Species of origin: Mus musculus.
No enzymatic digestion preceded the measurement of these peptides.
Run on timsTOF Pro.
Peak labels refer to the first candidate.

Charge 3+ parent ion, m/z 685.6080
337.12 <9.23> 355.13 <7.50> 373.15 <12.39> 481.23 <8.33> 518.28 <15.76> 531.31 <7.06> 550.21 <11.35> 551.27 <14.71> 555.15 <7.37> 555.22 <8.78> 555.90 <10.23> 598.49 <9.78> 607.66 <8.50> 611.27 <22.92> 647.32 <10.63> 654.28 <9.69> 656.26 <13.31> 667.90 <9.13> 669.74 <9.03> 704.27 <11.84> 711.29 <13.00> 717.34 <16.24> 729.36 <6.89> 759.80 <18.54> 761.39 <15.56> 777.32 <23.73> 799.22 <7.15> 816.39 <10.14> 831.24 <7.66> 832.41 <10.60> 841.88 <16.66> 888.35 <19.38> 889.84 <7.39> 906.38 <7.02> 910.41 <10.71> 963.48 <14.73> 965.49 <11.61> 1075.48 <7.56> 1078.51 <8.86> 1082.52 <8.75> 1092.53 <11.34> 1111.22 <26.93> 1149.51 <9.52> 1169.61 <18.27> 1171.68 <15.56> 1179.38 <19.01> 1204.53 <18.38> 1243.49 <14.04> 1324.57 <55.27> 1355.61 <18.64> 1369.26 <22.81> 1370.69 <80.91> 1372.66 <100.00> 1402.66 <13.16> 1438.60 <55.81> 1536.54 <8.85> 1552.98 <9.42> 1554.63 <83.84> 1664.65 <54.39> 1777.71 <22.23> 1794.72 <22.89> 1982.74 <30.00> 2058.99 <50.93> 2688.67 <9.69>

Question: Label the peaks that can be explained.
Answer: [(518.28, "y4"), (647.32, "y5"), (654.28, "y11-NH3^2+"), (711.29, "y12-NH3^2+"), (761.39, "y6"), (777.32, "y13^2+"), (888.35, "b15-H2O^2+"), (963.48, "y8"), (1075.48, "y9-NH3"), (1092.53, "y9"), (1204.53, "y10-NH3"), (1324.57, "y11"), (1438.60, "y12"), (1664.65, "y14-NH3")]

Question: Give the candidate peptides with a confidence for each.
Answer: EDEQDNCEETTNEKKDQ
How sure: 99%